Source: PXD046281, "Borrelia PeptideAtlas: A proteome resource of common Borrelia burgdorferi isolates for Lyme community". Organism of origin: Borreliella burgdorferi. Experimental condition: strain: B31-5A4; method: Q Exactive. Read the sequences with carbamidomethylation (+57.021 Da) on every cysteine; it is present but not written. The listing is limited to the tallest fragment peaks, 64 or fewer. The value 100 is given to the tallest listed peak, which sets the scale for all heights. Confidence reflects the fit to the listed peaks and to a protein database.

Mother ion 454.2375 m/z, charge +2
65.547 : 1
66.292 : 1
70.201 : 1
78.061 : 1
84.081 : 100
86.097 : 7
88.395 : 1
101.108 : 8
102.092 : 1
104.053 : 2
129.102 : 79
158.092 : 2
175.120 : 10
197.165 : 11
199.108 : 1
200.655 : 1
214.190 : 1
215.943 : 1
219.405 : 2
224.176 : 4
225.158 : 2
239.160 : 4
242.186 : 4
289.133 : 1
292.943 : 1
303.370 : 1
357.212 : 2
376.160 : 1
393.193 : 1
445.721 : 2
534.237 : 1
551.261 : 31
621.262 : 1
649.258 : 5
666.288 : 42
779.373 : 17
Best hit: KLN(deam)GTSMR (99%)
Modified residues: deamidation on N3
Monoisotopic mass: 906.4593 Da
Mass error: +1.3 ppm
Intensity explained: 70%
Backbone bonds with an ion: 5 of 7
Observed mass: 906.460 Da
Residues the ladder does not order: G4-T5, S6-M7
Annotation:
imm. K-17	84.081
y6	666.288
y5	551.261
y7	779.373
y1	175.120
a1	101.108
imm. L/I	86.097
y6-17	649.258
b2	242.186
b2-18	224.176
b2-17	225.158
imm. M	104.053
y1-17	158.092
b3	357.212
precursor-17^2+	445.721
y2-17	289.133
a2	214.190
y3-17	376.160
y3	393.193
y5-17	534.237
b4-17^2+	199.108